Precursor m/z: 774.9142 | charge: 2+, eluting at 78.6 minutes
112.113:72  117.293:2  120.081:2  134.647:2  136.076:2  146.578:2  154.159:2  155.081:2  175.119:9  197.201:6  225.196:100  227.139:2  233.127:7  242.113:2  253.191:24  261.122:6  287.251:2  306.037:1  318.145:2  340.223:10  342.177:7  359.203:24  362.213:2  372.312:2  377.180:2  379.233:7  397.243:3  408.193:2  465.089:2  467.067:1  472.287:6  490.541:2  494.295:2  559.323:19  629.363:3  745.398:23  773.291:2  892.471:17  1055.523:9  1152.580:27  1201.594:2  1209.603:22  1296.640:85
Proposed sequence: [Delta:H(2)C(2)]-LLSGPYFWSLPSR, probability 0.85 / another sequence or form, probability 0.15
Mods: an acetaldehyde adduct on the N-terminus | Calculated mass: 1547.8136 Da | Share of listed intensity explained: 94% | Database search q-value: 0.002 | Species: Homo sapiens | Measured neutral mass: 1547.814 Da | Order taken from the database: L1-L2, P11-S12
Ions assigned: y1 at 175.119 | y3 at 359.203 | y4 at 472.287 | y5 at 559.323 | y6 at 745.398 | y7 at 892.471 | y8 at 1055.523 | y9 at 1152.580 | y10 at 1209.603 | y11 at 1296.640 | b2 at 253.191 | b3 at 340.223 | b4 at 397.243 | b5 at 494.295 | y3-NH3 at 342.177 | b4-H2O at 379.233 | a1 at 112.113 | a2 at 225.196 | int. GP at 155.081 | int. PY-CO at 233.127 | int. SGP at 242.113 | int. PY at 261.122 | int. GPY at 318.145 | int. PYF at 408.193 | imm F at 120.081 | imm Y at 136.076

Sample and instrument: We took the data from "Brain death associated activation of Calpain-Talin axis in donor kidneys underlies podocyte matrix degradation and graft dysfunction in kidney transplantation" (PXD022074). Source species: Homo sapiens. Sample details: run type: fraction series; material: kidney cortex biopsy, pooled; fraction: gel slice 06. Protease: trypsin. Instrument of acquisition: Q Exactive HF.